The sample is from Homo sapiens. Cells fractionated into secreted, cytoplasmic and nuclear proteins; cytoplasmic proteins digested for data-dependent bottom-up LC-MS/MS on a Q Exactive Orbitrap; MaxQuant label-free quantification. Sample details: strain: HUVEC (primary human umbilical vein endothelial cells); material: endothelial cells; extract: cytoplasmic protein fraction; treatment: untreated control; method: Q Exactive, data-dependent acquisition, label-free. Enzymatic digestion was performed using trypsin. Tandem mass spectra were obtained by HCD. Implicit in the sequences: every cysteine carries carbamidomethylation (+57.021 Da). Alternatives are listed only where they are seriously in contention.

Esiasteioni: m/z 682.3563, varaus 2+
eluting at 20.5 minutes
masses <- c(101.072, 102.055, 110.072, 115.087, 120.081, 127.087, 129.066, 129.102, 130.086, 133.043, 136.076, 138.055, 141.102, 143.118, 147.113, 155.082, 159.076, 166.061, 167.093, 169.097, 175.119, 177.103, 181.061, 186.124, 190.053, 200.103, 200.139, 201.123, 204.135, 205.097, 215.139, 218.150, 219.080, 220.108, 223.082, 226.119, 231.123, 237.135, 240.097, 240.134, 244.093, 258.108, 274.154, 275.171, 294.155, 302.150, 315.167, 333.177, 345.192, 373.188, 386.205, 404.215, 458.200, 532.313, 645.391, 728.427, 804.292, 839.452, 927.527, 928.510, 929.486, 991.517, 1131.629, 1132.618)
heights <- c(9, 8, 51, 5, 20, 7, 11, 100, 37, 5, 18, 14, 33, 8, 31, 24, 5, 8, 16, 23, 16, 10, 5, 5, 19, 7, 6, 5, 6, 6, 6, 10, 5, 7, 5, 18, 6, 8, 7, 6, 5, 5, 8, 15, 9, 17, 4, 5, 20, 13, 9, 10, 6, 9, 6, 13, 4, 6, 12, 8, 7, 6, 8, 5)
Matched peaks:
m/z 147.113: y_1 +K
m/z 218.150: y_2 +A
m/z 275.171: y_3 +G
m/z 404.215: y_4 +E
m/z 532.313: y_5 +K
m/z 645.391: y_6 +L
m/z 991.517: y_9 +AQM(+15.99)
m/z 169.097: b_2 +AP
m/z 226.119: b_3 +G
m/z 373.188: b_4 +F
m/z 129.102: y_1-H2O
m/z 130.086: y_1-NH3
m/z 200.139: y_2-H2O
m/z 201.123: y_2-NH3
m/z 386.205: y_4-H2O
m/z 728.427: y_7-CH4SO
m/z 927.527: y_9-CH4SO
m/z 141.102: a_2
m/z 345.192: a_4
m/z 240.097: EGA-H2O internal
m/z 258.108: EGA internal
m/z 302.150: PGF internal
m/z 315.167: KEG internal
m/z 101.072: imm Q
m/z 102.055: imm E
m/z 120.081: imm F
ID: APGFAQM(+15.99)LKEGAK (confident, 99%)
Precursor mass error: +1.1 ppm | Matched intensity: 55% | Backbone bonds with an ion: 9 of 12 | Taxon: Homo sapiens